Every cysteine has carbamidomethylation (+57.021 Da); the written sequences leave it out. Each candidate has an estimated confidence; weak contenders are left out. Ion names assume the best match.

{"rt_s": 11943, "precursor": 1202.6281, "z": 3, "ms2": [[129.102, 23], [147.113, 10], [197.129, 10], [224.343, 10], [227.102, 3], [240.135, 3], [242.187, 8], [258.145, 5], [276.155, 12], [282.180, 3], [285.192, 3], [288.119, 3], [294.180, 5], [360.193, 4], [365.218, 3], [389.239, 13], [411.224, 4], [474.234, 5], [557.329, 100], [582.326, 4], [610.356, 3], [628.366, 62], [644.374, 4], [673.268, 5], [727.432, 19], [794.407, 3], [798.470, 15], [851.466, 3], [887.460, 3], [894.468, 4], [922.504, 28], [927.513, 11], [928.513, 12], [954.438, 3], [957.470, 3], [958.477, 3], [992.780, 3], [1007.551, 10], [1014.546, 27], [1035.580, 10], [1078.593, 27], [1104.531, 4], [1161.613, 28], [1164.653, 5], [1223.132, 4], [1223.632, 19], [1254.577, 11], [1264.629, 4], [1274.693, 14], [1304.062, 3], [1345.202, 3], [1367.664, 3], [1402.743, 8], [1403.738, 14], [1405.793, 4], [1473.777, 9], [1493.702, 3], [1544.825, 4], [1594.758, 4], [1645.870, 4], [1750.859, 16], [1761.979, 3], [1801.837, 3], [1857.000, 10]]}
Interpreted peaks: 129.102 (a(1)), 147.113 (y(1)), 227.102 (int(PE)), 240.135 (int(APA)), 258.145 (y(2)-H2O), 276.155 (y(2)), 282.180 (int(LAP)), 285.192 (b(2)), 288.119 (int(SEA)), 360.193 (int(PYV)), 365.218 (b(3)-NH3), 389.239 (y(3)), 411.224 (int(LAPE)), 557.329 (y(5)), 582.326 (int(PLTAAQ)), 610.356 (y(6)-H2O), 628.366 (y(6)), 644.374 (b(5)), 673.268 (int(PESEET)), 727.432 (y(7)), 798.470 (y(8)), 894.468 (b(7)), 927.513 (y(9)), 928.513 (y(18) 2+), 1007.551 (b(8)), 1014.546 (y(10)), 1078.593 (b(9)), 1161.613 (y(11)), 1223.132 (b(22) 2+), 1264.629 (y(24) 2+), 1274.693 (y(12)), 1402.743 (y(13)), 1403.738 (y(13) 13C), 1473.777 (y(14)), 1544.825 (y(15)), 1645.870 (y(16)), 1750.859 (b(15))
Best match: [+43.0058]-LKPYVSYLAPESEETPLTAAQLFSEAVAPAIEK
Confidence in the match: 99%
Runners-up: none
Modified residues: carbamylation on the N-terminus; Formula: C165H257N37O53; Monoisotopic mass: 3604.8552 Da; Precursor mass error: +2.0 ppm; Taxon: Homo sapiens; Observed mass: 3604.862 Da; Order not shown by the fragments: L1-K2, P3-V5, S6-Y7, P10-T15, P16-L17, P29-A30

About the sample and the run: The sample material stems from Homo sapiens. Sample conditions: material: cells; strain: 143B.TK- and its rho0 derivative (mixed); method: SILAC labelling, Q Exactive; silac mix: rho0 cells versus parental 143B.TK- cells. Protein cleavage by trypsin. The method of fragmentation was HCD.